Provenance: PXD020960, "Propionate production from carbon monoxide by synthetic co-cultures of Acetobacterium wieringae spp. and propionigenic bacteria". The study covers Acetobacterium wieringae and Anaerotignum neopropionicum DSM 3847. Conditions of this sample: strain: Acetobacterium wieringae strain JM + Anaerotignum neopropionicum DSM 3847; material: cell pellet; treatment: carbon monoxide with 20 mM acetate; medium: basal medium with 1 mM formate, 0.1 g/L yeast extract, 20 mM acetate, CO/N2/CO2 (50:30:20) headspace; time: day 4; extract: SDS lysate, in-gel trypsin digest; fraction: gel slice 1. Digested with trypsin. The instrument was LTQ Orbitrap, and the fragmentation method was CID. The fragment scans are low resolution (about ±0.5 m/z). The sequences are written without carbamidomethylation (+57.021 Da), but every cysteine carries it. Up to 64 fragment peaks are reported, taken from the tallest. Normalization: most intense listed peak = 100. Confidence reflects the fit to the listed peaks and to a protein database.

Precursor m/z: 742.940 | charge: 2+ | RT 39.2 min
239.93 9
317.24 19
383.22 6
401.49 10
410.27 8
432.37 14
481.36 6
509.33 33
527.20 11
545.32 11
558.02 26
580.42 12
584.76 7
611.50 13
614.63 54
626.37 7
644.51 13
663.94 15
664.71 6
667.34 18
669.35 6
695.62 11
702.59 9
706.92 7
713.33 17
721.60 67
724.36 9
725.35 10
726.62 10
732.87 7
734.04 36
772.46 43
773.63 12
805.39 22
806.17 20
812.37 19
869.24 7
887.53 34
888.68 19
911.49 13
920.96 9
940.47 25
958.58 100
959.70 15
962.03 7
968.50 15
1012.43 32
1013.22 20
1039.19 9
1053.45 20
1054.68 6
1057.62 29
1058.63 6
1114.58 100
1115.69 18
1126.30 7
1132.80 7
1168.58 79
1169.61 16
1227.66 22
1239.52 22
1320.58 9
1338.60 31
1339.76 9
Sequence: GTVLGVADKVIDAVK (0.99)
PTMs: none
Elemental formula: C66H117N17O21
Monoisotopic mass: 1483.8610 Da
Explained intensity: 70%
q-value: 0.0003
Order not shown by the fragments: G1-T2
Assigned peaks:
| m/z | ion |
|---|---|
| 239.93 | b3-H2O |
| 317.24 | y3 |
| 410.27 | b5-H2O |
| 432.37 | y4 |
| 509.33 | b6-H2O |
| 527.20 | b6 |
| 545.32 | y5 |
| 558.02 | y11²⁺ |
| 580.42 | b7-H2O |
| 584.76 | b12²⁺ |
| 614.63 | y12²⁺ |
| 626.37 | y6-H2O |
| 644.51 | y6 |
| 663.94 | y13²⁺ |
| 713.33 | b8 |
| 734.04 | parent-H2O²⁺ |
| 772.46 | y7 |
| 773.63 | y7 M+1 |
| 887.53 | y8 |
| 888.68 | y8 M+1 |
| 940.47 | b10 |
| 958.58 | y9 |
| 959.70 | y9 M+1 |
| 1053.45 | b11 |
| 1057.62 | y10 |
| 1058.63 | y10 M+1 |
| 1114.58 | y11 |
| 1115.69 | y11 M+1 |
| 1168.58 | b12 |
| 1169.61 | b12 M+1 |
| 1227.66 | y12 |
| 1239.52 | b13 |
| 1320.58 | b14-H2O |
| 1338.60 | b14 |
| 1339.76 | b14 M+1 |